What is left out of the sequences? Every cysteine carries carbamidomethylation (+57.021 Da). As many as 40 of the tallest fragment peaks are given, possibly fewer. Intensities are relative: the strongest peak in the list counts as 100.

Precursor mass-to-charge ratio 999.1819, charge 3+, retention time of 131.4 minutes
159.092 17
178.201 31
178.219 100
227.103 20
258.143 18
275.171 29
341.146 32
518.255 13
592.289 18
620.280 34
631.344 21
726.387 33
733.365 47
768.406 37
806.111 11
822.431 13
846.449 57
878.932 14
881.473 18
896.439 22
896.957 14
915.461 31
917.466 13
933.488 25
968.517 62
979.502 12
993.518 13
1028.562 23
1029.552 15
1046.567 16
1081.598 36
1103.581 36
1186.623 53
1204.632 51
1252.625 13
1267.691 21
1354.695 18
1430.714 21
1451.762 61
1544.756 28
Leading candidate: (pyro)-QAVGSGHLLSLGTPENPSWLSLHLQDQK (99%)
Formula: C133H207N37O42; Calculated monoisotopic mass: 2994.5199 Da; Error: +1.3 ppm; Backbone bonds with an ion: 18 of 27; Protein match: Sex hormone-binding globulin (SHBG, F6Z7P7); Location: 351-378; Taxon: Macaca mulatta; Order not shown by the fragments: Q1-H7, P14-E15, Q25-D26, Q27-K28
Annotated peaks:
159.092 Imm-W
227.103 PE internal
258.143 y_2-NH3
275.171 y_2
341.146 PEN internal
518.255 y_4
620.280 b_7
631.344 y_5
726.387 y_12 2+
733.365 b_8
768.406 y_6
846.449 b_9
881.473 y_7
896.439 y_15 2+
915.461 b_10-H2O
933.488 b_10
968.517 y_8
993.518 parent-NH3 3+
1028.562 b_11-H2O
1029.552 b_11-NH3
1046.567 b_11
1081.598 y_9
1103.581 b_12
1186.623 b_13-H2O
1204.632 b_13
1267.691 y_10
1354.695 y_11
1430.714 b_15
1451.762 y_12
1544.756 b_16

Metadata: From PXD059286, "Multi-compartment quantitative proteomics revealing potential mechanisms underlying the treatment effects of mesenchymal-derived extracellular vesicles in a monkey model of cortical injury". Sample organism: Macaca mulatta. The proteins underwent trypsin digestion. Fragmentation: HCD; instrument: Orbitrap Fusion Lumos.